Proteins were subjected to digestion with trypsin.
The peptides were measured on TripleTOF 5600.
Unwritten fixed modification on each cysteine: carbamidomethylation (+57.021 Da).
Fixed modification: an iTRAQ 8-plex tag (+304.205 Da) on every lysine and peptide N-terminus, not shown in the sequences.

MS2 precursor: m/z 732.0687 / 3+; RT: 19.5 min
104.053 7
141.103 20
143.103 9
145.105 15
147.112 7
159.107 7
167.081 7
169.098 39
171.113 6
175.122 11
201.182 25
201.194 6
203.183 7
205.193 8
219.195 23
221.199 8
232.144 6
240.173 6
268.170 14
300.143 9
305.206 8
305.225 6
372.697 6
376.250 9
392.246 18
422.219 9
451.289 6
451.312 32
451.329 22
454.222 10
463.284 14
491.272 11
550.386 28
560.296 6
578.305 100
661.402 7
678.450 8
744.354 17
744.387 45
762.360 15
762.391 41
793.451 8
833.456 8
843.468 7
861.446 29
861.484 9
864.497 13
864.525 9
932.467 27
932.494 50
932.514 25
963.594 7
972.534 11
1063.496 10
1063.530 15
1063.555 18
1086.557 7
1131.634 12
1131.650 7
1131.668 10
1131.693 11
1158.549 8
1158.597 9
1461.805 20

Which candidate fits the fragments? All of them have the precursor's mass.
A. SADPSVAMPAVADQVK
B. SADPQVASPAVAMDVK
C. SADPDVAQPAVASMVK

A.

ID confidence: confident
Interpreted peaks: [(104.053, "immonium M"), (141.103, "internal PA-28"), (169.098, "internal PA"), (171.113, "internal VA"), (392.246, "b1"), (451.312, "y1"), (463.284, "b2"), (550.386, "y2"), (560.296, "b3-18"), (578.305, "b3"), (678.450, "y3"), (744.387, "b5-18"), (762.391, "b5"), (843.468, "b6-18"), (861.446, "b6"), (864.497, "y5"), (932.494, "b7"), (963.594, "y6"), (1063.530, "b8"), (1131.668, "y8")]